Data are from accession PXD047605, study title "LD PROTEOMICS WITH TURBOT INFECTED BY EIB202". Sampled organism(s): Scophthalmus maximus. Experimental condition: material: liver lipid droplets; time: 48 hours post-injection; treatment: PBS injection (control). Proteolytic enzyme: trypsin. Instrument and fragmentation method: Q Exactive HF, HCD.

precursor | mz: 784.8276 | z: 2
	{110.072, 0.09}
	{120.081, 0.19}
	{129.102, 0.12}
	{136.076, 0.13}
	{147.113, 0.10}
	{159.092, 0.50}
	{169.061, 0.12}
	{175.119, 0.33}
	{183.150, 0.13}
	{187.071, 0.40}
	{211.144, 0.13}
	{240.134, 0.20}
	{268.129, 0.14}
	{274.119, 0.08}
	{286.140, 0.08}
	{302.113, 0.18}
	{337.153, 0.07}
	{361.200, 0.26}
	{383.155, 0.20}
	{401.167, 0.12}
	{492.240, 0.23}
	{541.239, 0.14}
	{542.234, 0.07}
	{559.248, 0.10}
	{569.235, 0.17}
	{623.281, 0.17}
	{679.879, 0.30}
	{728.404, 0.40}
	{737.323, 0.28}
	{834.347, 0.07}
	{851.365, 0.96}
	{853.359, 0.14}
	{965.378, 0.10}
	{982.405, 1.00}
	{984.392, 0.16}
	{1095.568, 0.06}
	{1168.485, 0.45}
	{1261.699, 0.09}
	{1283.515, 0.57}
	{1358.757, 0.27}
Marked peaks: y1 = 175.119, y2 = 361.200, y3 = 492.240, y4 = 623.281, y5 = 737.323, y6 = 851.365, y7 = 982.405, y8 = 1168.485, y9 = 1283.515, b2 = 187.071, b3 = 286.140, b4 = 401.167, y6-NH3 = 834.347, y7-NH3 = 965.378, b2-H2O = 169.061, b3-H2O = 268.129, b4-H2O = 383.155, b5-H2O = 569.235, internal-DW-CO = 274.119, internal-DW = 302.113, imm. W = 159.092
Possible sequences:
- EGVDWMNNMMWR, probability 99%
Chemical formula: C67H97N19O19S3
Calculated mass: 1567.6370 Da
Share of listed intensity explained: 69%
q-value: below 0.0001
Observed mass: 1567.641 Da
Residues the ladder does not order: E1-G2